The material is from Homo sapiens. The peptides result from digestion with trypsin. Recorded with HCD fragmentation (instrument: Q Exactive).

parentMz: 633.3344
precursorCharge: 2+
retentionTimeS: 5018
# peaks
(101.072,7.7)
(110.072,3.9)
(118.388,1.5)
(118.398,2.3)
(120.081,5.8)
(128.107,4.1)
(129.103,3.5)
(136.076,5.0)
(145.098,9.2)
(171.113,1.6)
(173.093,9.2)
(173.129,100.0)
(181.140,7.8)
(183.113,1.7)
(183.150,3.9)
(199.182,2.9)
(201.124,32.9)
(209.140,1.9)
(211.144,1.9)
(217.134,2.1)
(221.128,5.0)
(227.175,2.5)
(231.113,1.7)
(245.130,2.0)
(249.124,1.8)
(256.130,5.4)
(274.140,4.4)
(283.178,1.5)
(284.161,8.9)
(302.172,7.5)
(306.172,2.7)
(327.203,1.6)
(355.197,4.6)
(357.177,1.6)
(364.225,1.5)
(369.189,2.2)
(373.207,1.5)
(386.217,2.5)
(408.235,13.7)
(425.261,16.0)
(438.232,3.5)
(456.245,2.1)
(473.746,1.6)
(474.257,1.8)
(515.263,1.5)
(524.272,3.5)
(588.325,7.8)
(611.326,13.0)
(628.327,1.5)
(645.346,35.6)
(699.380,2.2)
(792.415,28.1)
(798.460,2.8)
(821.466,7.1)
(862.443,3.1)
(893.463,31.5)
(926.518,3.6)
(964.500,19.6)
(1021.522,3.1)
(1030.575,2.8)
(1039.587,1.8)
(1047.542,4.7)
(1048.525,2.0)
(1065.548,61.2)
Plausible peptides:
1) TVTATFGYPFR[+6.0201] (confidence 99%)
Modifications: a heavy SILAC label on R11
Monoisotopic mass: 1264.6548 Da
Precursor error: -0.4 ppm
Share of listed intensity explained: 83%
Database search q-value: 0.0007
Source protein: Synaptophysin-like protein 1 (SYPL1, Q16563)
Order taken from the database: T1-V2, P9-F10
Ions assigned:
| m/z | ion |
|---|---|
| 120.081 | imm(F) |
| 136.076 | imm(Y) |
| 145.098 | internal TA-28 |
| 173.093 | internal TA |
| 173.129 | a2 |
| 181.140 | y1 |
| 183.113 | b2-18 |
| 201.124 | b2 |
| 217.134 | internal PF-28 |
| 221.128 | internal TF-28 |
| 231.113 | internal TF-18 |
| 245.130 | internal PF |
| 249.124 | internal TF |
| 256.130 | internal TAT-18 |
| 274.140 | internal TAT |
| 284.161 | b3-18 |
| 302.172 | b3 |
| 355.197 | b4-18 |
| 373.207 | b4 |
| 408.235 | y3-17 |
| 425.261 | y3 |
| 438.232 | y7-18^2 |
| 456.245 | b5-18 |
| 473.746 | y8-18^2 |
| 474.257 | b5 |
| 524.272 | y9-18^2 |
| 588.325 | y4 |
| 645.346 | y5 |
| 792.415 | y6 |
| 893.463 | y7 |
| 964.500 | y8 |
| 1047.542 | y9-18 |
| 1048.525 | y9-17 |
| 1065.548 | y9 |